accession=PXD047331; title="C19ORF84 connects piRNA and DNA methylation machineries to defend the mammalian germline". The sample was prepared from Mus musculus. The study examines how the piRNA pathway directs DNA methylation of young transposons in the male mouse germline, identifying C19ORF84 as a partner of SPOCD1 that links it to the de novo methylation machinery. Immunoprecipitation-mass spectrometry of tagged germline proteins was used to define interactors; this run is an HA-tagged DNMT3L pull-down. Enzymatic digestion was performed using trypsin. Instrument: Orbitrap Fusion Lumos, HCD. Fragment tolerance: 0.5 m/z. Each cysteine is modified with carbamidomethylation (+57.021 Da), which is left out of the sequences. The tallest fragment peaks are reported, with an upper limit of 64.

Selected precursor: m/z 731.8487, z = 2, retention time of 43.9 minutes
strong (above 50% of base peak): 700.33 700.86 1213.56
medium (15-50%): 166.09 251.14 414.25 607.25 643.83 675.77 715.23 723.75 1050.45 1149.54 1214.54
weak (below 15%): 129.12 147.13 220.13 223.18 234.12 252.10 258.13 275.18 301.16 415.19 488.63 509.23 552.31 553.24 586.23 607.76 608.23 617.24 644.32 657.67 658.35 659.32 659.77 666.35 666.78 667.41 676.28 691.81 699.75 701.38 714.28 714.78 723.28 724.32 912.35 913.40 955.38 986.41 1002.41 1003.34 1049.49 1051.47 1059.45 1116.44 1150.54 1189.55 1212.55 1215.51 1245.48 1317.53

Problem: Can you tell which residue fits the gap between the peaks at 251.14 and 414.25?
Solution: Peak-to-peak difference 163.11; matches tyrosine (Y), residue mass 163.06.

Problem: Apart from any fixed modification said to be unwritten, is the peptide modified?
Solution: Reportable modification: yes; oxidation on M6.

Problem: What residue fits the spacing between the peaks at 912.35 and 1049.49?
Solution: Between the peaks lies a gap of 137.14, matching histidine (H), for which the residue mass is 137.06.

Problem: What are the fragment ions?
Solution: 147.13 [y1], 275.18 [y2], 509.23 [y4], 912.35 [y7], 1049.49 [y8], 1212.55 [y9], 607.25 [y9^2], 675.77 [y10^2], 251.14 [b2], 414.25 [b3], 129.12 [y1-H2O], 258.13 [y2-NH3], 666.35 [y10-H2O^2], 223.18 [a2]

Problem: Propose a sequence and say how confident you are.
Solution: IHYHQM[+15.9949]QSFQK 99%

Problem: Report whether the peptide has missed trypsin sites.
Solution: Missed sites: 0.

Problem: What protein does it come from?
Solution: Cholesterol side-chain cleavage enzyme, mitochondrial (Cyp11a1, Q9QZ82), residues 71 to 81.